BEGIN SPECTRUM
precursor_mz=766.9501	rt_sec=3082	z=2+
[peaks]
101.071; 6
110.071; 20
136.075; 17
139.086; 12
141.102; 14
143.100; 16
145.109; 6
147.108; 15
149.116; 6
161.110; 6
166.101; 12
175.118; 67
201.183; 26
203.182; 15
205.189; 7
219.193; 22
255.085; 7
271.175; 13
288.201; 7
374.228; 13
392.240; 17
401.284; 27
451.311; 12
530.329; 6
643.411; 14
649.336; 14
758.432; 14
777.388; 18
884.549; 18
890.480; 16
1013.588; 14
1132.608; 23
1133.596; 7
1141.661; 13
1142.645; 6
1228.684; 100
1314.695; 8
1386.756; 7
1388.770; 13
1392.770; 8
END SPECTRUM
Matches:
1) [+304.2054]-SQEQILEILR, 99%
Molecular formula: C60[13C]7H117N18[15N]O21 | Calculated monoisotopic mass: 1531.8877 Da | Mass error: -1.3 ppm | Bonds covered: 9 of 9 | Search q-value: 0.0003 | Precursor neutral mass: 1531.886 Da
Peak identities: 101.071 (imm. Q), 175.118 (y1+), 271.175 (y2-NH3+), 288.201 (y2+), 392.240 (b1+), 401.284 (y3+), 530.329 (y4+), 643.411 (y5+), 649.336 (b3+), 758.432 (p-NH3++), 777.388 (b4+), 884.549 (y7+), 890.480 (b5+), 1013.588 (y8+), 1132.608 (b7+), 1141.661 (y9+), 1228.684 (b8-NH3+)

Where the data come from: Proteins were cut into peptides with trypsin. The measurements were made on Q Exactive.